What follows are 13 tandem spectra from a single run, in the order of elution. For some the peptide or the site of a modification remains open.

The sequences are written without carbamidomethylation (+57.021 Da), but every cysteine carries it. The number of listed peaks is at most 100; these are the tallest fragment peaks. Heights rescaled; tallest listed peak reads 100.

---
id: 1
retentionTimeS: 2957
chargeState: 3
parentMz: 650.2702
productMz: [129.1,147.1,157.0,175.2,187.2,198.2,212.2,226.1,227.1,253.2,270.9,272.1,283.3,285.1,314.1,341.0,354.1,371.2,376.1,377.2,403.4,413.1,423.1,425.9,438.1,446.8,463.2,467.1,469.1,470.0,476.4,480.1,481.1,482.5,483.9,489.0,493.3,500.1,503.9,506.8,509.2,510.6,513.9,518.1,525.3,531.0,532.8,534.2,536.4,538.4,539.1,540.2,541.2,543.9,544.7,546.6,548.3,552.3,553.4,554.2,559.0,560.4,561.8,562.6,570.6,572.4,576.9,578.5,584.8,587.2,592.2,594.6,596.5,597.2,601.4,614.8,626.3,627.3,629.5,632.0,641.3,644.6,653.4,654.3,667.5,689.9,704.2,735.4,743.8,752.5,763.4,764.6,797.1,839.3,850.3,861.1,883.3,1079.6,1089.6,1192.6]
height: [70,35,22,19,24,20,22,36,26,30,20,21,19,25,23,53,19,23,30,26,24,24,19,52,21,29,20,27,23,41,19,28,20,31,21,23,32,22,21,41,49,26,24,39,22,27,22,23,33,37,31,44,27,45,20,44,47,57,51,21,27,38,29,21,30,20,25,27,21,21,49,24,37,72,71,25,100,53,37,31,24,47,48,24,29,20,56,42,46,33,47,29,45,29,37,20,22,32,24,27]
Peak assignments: 175.2 (y1 +R); 376.1 (y3 +SN); 626.3 (y5 +SY); 763.4 (y6 +H); 850.3 (y7 +S); 425.9 (y7++); 540.2 (y9++ +NN); 1192.6 (y10 +N); 597.2 (y10++); 653.4 (y11++ +L); 704.2 (y12++ +T); 470.0 (y12+++); 493.3 (b9++); 157.0 (b2-H3PO4 or y1-H2O); 272.1 (y2-NH3 or b5++); 644.6 (precursor-H2O+++); 627.3 (y5 13C)
Candidate peptides:
1. S(ph)SSSNTLNNNSHSYSNR 45%
2. SS(ph)SSNTLNNNSHSYSNR 40%
3. SSS(ph)SNTLNNNSHSYSNR 5%
4. SSSS(ph)NTLNNNSHSYSNR 5%

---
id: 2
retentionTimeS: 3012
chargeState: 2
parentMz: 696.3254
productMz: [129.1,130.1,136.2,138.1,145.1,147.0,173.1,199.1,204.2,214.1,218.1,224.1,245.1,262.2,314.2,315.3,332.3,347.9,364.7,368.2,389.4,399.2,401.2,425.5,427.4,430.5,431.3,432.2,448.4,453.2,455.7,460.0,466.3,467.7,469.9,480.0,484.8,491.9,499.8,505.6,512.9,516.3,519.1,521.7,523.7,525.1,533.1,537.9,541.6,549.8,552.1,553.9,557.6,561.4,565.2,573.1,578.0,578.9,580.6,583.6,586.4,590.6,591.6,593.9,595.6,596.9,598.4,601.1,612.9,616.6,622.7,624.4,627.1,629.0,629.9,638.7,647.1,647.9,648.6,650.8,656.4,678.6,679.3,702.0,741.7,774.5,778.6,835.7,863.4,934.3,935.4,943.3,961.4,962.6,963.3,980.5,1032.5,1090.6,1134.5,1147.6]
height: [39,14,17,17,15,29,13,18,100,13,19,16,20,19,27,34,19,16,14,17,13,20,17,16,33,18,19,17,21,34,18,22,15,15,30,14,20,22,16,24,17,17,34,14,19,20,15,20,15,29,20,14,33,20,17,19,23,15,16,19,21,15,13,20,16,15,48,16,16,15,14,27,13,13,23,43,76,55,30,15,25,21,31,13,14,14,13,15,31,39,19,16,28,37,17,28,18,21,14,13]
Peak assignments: 147.0 (y1 +K); 204.2 (y2 +G); 332.3 (y3 +Q); 431.3 (y4 +V); 961.4 (b8); 129.1 (y1-H2O); 863.4 (b8-H3PO4); 943.3 (b8-H2O); 962.6 (b9-H3PO4); 1090.6 (b10-H3PO4); 1147.6 (b11-H3PO4); 314.2 (b3-NH3 or y3-H2O)
Candidate peptides:
1. SRSQSTS(ph)FVQGK 60%
2. S(ph)RSQSTSFVQGK 20%
3. SRSQS(ph)TSFVQGK 10%

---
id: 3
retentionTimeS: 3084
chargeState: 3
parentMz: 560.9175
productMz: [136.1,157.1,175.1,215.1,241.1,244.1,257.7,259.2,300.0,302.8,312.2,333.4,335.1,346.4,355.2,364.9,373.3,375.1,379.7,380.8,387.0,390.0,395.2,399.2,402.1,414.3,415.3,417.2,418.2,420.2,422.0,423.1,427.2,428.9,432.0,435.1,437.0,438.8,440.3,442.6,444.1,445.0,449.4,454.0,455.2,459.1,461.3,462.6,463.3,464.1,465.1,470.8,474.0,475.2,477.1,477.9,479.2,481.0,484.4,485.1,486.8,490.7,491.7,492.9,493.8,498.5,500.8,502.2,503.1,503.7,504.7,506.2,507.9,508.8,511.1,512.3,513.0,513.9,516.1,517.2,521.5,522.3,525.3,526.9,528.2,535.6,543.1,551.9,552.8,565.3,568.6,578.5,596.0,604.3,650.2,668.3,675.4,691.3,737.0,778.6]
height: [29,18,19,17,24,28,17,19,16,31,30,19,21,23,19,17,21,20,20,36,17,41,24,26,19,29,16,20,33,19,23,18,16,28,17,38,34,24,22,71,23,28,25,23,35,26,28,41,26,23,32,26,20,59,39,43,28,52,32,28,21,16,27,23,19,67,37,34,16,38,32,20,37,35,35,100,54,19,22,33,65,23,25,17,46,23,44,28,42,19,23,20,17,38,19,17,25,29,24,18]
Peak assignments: 175.1 (y1 +R); 517.2 (y4 +TIK); 604.3 (y5 +S); 691.3 (y6 +S); 778.6 (y7 +S); 390.0 (y7++); 418.2 (y8++ +G); 475.2 (y9++ +N); 511.1 (y10++ +A); 241.1 (a2); 136.1 (Imm-Y)
Candidate peptides:
1. TS(ph)NYDANGSSSTIKR 50%
2. T(ph)SNYDANGSSSTIKR 40%
3. TSNY(ph)DANGSSSTIKR 5%

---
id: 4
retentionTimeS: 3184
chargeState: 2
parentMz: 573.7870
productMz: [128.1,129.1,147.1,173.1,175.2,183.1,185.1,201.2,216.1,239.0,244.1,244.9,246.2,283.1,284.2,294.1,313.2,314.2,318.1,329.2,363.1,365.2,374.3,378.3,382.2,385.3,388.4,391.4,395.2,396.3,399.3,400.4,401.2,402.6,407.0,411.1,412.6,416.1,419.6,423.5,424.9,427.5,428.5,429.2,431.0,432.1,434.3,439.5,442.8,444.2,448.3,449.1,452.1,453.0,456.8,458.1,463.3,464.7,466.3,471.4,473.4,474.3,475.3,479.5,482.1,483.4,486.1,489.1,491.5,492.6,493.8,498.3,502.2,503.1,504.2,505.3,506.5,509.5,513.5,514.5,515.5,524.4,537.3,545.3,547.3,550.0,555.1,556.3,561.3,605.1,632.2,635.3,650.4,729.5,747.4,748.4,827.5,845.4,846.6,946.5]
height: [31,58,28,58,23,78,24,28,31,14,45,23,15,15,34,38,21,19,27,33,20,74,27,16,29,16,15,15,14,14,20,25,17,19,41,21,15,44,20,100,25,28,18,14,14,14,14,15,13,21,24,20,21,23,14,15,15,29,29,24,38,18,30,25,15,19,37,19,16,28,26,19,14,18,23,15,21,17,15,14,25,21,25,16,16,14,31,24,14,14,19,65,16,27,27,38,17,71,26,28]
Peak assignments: 147.1 (y1 +K); 244.1 (y2 +P); 411.1 (y3 +S(ph)); 498.3 (y4 +S); 635.3 (y5 +H); 748.4 (y6 +L); 845.4 (y7 +P); 423.5 (y7++); 946.5 (y8 +T); 201.2 (b2 +VT); 399.3 (b4 +TP); 129.1 (y1-H2O); 313.2 (y3-H3PO4); 537.3 (y5-H3PO4); 650.4 (y6-H3PO4); 747.4 (y7-H3PO4); 475.3 (y9-H3PO4++); 183.1 (b2-H2O); 284.2 (b3-H2O); 173.1 (a2); 846.6 (y7 13C)
Candidate peptides:
1. VTTPLHSS(ph)PK 95%

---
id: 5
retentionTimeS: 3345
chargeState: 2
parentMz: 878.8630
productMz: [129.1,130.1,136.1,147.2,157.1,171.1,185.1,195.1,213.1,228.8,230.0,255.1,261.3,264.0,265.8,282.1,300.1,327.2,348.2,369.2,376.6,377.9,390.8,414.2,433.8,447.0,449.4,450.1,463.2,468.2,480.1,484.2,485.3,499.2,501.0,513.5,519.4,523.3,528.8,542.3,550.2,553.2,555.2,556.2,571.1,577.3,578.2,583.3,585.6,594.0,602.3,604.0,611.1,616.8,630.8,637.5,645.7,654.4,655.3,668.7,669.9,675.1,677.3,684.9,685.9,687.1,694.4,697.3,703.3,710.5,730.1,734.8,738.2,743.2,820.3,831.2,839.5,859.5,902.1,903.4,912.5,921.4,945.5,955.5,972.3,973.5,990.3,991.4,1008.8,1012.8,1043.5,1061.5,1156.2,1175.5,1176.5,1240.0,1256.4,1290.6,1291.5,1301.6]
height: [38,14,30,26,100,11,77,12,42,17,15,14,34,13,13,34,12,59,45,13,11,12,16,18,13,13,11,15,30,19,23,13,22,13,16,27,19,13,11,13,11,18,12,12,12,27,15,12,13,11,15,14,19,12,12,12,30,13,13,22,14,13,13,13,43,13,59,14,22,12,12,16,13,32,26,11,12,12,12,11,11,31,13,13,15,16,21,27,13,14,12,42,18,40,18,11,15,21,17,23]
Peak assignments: 147.2 (y1 +K); 261.3 (y2 +N); 348.2 (y3 +S); 463.2 (y4 +D); 577.3 (y5 +N); 820.3 (y7 +NE); 921.4 (y8 +T); 743.2 (y13++); 185.1 (b2 +AI); 369.2 (b4 +SP); 484.2 (b5 +D); 129.1 (y1-H2O); 903.4 (y8-H2O); 990.3 (y9-H3PO4); 1061.5 (y10-H3PO4); 1175.5 (y11-H3PO4); 1256.4 (y11-NH3); 1290.6 (y12-H3PO4); 685.9 (y12-H2O++); 694.4 (y13-H3PO4++); 839.5 (b9-H3PO4); 157.1 (a2); 1176.5 (y11-H3PO4 13C); 1291.5 (y12-H3PO4 13C)
Candidate peptides:
1. AISPDNAS(ph)TNENDSNK 75%
2. AIS(ph)PDNASTNENDSNK 15%
3. AISPDNAST(ph)NENDSNK 5%

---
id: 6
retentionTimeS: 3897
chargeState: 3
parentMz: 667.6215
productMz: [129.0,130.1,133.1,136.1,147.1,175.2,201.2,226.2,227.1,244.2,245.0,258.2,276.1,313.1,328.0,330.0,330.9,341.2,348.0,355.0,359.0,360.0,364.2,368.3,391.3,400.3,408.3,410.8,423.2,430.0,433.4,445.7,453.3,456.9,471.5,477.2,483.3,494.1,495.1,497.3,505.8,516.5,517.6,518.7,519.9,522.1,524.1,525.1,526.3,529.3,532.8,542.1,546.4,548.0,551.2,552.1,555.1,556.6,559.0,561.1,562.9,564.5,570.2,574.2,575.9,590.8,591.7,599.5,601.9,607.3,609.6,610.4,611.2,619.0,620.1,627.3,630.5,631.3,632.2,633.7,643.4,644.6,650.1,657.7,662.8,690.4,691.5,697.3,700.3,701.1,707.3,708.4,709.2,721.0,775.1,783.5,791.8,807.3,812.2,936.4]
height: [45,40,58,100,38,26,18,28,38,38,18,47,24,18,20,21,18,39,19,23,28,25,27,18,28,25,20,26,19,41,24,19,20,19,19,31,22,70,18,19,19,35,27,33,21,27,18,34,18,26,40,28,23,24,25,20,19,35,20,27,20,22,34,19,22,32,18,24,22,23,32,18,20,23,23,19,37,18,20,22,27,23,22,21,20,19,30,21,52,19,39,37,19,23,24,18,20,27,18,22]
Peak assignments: 147.1 (y1 +K); 276.1 (y2 +E); 391.3 (y3 +D); 607.3 (y5 +SE); 807.3 (y7 +VT); 936.4 (y8 +E); 518.7 (y9++ +V); 244.2 (b2 +DQ); 574.2 (b5 +DQS); 341.2 (b3-H2O)
Candidate peptides:
1. DQDQSS(ph)PKVEVTSEDEK 90%
2. DQDQS(ph)SPKVEVTSEDEK 10%

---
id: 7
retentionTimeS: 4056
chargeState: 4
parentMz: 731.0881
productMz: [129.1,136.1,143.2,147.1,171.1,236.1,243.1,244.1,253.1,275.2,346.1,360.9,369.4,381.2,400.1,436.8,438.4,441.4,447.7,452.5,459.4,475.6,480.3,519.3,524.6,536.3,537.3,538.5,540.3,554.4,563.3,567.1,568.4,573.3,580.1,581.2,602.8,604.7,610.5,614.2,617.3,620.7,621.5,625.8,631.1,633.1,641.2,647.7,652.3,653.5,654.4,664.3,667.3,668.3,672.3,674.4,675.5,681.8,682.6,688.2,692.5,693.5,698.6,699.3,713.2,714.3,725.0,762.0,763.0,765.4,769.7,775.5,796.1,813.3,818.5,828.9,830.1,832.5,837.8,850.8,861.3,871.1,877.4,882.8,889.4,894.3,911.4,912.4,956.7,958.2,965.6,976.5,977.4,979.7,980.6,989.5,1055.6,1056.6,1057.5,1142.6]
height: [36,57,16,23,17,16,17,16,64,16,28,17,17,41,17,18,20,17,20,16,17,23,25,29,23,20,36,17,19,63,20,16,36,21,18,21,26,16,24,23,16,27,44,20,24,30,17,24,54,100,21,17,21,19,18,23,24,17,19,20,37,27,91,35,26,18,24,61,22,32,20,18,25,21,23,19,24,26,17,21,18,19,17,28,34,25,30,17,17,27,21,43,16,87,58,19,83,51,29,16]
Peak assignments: 147.1 (y1 +K); 275.2 (y2 +Q); 346.1 (y3 +A); 459.4 (y4 +I); 573.3 (y5 +N); 674.4 (y6 +T); 775.5 (y7 +T); 832.5 (y8 +G); 889.4 (y9 +G); 976.5 (y10 +S); 633.1 (y13++ +NSS); 253.1 (b2 +DH); 381.2 (b3 +Q); 537.3 (b5 +VG); 652.3 (b6 +D); 765.4 (b7 +L); 894.3 (b8 +E); 447.7 (b8++); 129.1 (y1-H2O); 519.3 (b5-H2O); 977.4 (y10 13C)
Candidate peptides:
1. DHQVGDLESQQRS(ph)PNSSSGGTTNIAQK 40%
2. DHQVGDLES(ph)QQRSPNSSSGGTTNIAQK 40%
3. DHQVGDLESQQRSPNS(ph)SSGGTTNIAQK 5%
4. DHQVGDLESQQRSPNSS(ph)SGGTTNIAQK 5%

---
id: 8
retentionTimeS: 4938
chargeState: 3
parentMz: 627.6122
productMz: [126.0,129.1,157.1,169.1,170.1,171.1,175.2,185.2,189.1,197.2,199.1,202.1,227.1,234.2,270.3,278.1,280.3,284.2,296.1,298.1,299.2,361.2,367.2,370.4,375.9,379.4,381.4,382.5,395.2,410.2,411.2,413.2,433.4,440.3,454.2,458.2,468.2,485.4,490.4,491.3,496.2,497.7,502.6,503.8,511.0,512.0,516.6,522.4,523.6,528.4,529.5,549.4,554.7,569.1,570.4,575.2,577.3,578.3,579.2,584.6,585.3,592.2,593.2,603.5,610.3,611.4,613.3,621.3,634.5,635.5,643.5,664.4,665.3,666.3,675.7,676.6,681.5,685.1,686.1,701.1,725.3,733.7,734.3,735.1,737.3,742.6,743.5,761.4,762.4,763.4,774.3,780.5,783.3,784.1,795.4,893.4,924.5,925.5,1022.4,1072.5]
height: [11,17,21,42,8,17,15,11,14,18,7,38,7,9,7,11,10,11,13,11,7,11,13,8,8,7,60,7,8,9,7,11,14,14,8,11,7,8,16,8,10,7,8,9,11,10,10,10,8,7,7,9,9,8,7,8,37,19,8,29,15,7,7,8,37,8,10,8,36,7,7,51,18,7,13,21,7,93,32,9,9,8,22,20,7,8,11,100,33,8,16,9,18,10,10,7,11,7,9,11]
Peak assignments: 175.2 (y1 +R); 361.2 (y3 +SV); 577.3 (y5 +SE); 664.4 (y6 +S); 761.4 (y7 +P); 381.4 (y7++); 202.1 (b2 +SN); 496.2 (b8++); 157.1 (y1-H2O); 1072.5 (y10-H3PO4); 485.4 (b5-H3PO4); 613.3 (b6-H3PO4); 780.5 (b7-H3PO4); 893.4 (b8-H3PO4); 795.4 (b14-H2O++); 454.2 (a4); 665.3 (y6 13C); 762.4 (y7 13C)
Candidate peptides:
1. SNIS(ph)TKS(ph)LEPSSESVR 65%
2. SNIST(ph)KS(ph)LEPSSESVR 30%

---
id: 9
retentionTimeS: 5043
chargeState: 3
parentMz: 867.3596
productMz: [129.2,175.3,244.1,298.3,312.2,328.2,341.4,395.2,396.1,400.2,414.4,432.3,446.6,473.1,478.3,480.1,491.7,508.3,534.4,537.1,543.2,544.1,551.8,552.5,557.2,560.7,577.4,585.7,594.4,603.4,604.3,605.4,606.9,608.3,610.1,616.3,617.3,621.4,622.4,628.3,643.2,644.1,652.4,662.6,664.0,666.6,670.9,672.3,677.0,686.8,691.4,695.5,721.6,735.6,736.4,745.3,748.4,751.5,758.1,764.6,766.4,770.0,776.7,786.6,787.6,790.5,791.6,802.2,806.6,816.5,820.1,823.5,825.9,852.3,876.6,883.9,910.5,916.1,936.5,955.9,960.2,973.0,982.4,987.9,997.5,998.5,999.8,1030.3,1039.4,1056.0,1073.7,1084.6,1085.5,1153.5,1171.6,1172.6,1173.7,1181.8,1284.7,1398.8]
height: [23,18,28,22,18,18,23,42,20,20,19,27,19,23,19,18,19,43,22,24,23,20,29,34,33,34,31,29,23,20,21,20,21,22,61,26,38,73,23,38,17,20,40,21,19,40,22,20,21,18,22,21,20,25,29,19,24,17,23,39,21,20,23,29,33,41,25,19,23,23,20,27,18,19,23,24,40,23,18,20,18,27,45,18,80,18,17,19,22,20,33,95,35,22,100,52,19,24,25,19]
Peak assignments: 395.2 (y3 +YGR); 508.3 (y4 +I); 621.4 (y5 +I); 736.4 (y6 +D); 823.5 (y7 +S); 910.5 (y8 +S); 997.5 (y9 +S); 1084.6 (y10 +S); 1171.6 (y11 +S); 1284.7 (y12 +L); 1398.8 (y13 +N); 825.9 (y15++ +HD); 987.9 (y17++ +S(ph)R); 802.2 (b14++); 790.5 (b21+++); 603.4 (y5-H2O); 328.2 (b4-H3PO4); 852.3 (b8-H3PO4); 666.6 (b12-H3PO4++); 560.7 (b16-H3PO4+++); 883.9 (b17-H3PO4++); 610.1 (b11-H3PO4++ or b6-NH3); 622.4 (y5 13C); 998.5 (y9 13C); 1085.5 (y10 13C); 1172.6 (y11 13C)
Candidate peptides:
1. GS(ph)NSNSS(ph)RHDNLSSSSSDIIYGR 35%
2. GSNS(ph)NSS(ph)RHDNLSSSSSDIIYGR 25%
3. GS(ph)NSNS(ph)SRHDNLSSSSSDIIYGR 20%
4. GSNS(ph)NS(ph)SRHDNLSSSSSDIIYGR 15%

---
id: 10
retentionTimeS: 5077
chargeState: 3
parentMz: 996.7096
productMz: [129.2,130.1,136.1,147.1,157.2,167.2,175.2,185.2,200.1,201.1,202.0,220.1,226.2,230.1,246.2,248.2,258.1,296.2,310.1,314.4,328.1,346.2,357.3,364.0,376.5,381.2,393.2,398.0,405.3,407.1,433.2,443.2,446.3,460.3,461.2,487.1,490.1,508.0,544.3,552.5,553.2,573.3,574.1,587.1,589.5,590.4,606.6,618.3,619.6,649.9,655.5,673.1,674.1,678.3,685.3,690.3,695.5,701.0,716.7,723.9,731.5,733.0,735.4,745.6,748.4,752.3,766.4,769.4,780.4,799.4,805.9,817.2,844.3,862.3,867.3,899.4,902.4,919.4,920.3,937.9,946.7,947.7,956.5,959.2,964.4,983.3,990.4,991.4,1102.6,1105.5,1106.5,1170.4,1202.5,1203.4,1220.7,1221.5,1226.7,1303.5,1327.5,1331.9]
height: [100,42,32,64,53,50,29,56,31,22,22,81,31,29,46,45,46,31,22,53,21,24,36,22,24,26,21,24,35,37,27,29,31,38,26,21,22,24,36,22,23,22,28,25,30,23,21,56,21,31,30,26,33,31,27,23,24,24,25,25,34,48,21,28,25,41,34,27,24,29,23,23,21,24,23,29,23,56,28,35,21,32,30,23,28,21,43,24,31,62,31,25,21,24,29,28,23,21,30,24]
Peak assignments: 147.1 (y1 +K); 246.2 (y2 +V); 618.3 (y5 +KDE); 862.3 (y7 +ED); 919.4 (y8 +G); 460.3 (y8++); 990.4 (y9 +A); 1105.5 (y10 +D); 553.2 (y10++); 937.9 (y16++); 248.2 (b2 +CS); 129.2 (y1-H2O); 902.4 (y8-NH3); 1202.5 (y11-H2O); 1203.4 (y11-NH3); 230.1 (b2-H2O); 690.3 (b6-H2O); 220.1 (a2); 964.4 (precursor-H3PO4+++); 136.1 (Imm-Y); 920.3 (y8 13C); 991.4 (y9 13C); 1106.5 (y10 13C)
Candidate peptides:
1. CSPSFEQYDNDDT(ph)EDDAGEDKDEVK 80%
2. CS(ph)PSFEQYDNDDTEDDAGEDKDEVK 10%
3. CSPS(ph)FEQYDNDDTEDDAGEDKDEVK 5%

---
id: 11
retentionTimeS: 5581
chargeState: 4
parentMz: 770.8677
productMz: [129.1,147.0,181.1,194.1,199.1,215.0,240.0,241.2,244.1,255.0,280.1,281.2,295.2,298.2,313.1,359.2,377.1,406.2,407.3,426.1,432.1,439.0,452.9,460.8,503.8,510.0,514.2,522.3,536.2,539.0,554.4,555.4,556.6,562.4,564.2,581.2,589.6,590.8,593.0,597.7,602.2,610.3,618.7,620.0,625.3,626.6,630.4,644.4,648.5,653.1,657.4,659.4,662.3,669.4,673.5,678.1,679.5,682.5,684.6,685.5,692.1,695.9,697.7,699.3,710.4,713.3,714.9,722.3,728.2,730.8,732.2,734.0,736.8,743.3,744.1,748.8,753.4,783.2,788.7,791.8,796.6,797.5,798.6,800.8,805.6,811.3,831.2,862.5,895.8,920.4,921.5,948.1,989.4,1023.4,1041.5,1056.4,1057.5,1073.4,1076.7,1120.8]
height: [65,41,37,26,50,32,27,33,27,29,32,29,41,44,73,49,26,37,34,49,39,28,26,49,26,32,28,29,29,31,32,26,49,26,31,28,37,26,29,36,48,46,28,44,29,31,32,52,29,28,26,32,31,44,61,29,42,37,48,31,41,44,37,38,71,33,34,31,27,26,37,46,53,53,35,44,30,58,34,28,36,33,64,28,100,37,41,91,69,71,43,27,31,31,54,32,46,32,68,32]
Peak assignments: 147.0 (y1 +K); 377.1 (y3 +ET); 653.1 (y5 +FE); 710.4 (y6 +G); 920.4 (y8 +PL); 610.3 (b5); 811.3 (b7 +NS); 1056.4 (b10 +SSA); 593.0 (b11++ +K); 748.8 (b14++ +PSQ); 805.6 (b15++ +I); 921.5 (y8 13C)
Candidate peptides:
1. HSQEQNSSSAKPSQIPTVSS(ph)PLGFEETK 75%
2. HSQEQNSSSAKPSQIPTVS(ph)SPLGFEETK 15%

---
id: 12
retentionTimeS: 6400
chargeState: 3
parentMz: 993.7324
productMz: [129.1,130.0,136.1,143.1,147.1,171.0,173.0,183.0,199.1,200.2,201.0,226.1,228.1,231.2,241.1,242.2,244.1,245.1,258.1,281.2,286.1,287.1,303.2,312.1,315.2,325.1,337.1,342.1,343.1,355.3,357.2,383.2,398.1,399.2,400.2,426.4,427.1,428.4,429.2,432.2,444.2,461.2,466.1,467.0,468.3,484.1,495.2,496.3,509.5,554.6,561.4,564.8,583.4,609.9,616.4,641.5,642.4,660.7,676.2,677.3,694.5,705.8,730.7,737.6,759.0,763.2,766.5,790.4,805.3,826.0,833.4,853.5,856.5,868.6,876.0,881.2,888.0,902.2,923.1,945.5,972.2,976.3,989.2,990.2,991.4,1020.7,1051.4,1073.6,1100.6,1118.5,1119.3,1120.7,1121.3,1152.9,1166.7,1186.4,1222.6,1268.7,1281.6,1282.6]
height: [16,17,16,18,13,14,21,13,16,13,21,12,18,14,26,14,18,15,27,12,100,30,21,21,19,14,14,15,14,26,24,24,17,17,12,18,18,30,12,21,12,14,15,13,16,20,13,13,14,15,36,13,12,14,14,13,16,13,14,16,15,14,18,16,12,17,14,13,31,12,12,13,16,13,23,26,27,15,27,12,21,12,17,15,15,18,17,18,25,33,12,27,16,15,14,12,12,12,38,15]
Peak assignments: 147.1 (y1 +K); 303.2 (y2 +R); 432.2 (y3 +E); 561.4 (y4 +E); 676.2 (y5 +D); 805.3 (y6 +E); 173.0 (b2 +DG); 286.1 (b3 +L); 642.4 (b6 +LNE); 129.1 (y1-H2O); 1118.5 (y9-H3PO4); 1281.6 (y10-H3PO4); 258.1 (a3); 495.2 (b5-H2O or y8-H3PO4++); 136.1 (Imm-Y); 1119.3 (y9-H3PO4 13C); 1282.6 (y10-H3PO4 13C)
Candidate peptides:
1. DGLLNEAEGDNIDEDYES(ph)DEDEERK 99%

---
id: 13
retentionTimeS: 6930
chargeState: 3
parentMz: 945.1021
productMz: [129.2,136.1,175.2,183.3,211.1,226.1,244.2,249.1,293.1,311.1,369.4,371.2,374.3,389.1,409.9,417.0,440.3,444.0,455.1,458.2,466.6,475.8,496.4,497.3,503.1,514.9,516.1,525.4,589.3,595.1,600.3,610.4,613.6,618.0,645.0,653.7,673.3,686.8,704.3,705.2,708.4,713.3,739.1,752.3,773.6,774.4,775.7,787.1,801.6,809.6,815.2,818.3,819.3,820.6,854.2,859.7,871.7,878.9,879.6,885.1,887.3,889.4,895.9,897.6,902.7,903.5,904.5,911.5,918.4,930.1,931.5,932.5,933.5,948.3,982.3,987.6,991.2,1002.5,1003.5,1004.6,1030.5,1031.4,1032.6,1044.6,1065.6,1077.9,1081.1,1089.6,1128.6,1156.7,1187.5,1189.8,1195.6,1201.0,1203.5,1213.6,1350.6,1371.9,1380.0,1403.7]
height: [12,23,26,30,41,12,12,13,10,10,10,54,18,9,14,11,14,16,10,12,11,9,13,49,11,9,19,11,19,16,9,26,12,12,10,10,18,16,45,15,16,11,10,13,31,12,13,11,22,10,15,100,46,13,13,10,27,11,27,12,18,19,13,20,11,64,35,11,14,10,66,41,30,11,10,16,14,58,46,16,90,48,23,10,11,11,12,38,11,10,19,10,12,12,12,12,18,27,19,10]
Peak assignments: 175.2 (y1 +R); 371.2 (y3 +PV); 708.4 (y6 +IGS(ph)); 1187.5 (y10); 854.2 (y14++); 902.7 (y15++ +P); 1065.6 (y18++ +NIV); 244.2 (b2 +SR); 589.3 (b5 +ETD); 704.3 (b6 +D); 818.3 (b7 +N); 409.9 (b7++); 931.5 (b8 +I); 1030.5 (b9 +V); 1403.7 (b12 +PLY); 982.3 (b17++); 440.3 (y4-H3PO4); 497.3 (y5-H3PO4); 610.4 (y6-H3PO4); 1089.6 (y10-H3PO4); 1203.5 (y11-H3PO4); 1002.5 (y9-H3PO4 or a9); 136.1 (Imm-Y); 705.2 (b6 13C); 819.3 (b7 13C); 932.5 (b8 13C); 1031.4 (b9 13C)
Candidate peptides:
1. SRETDDNIVPLYENSNDYIGS(ph)PVR 99%
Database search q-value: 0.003

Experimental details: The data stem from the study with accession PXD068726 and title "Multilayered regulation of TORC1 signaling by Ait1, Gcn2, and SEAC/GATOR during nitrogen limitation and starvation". Material from Saccharomyces cerevisiae was analysed. Protease: trypsin. These spectra were measured on Orbitrap Fusion Lumos. Expect fragment mass errors of up to 0.5 m/z.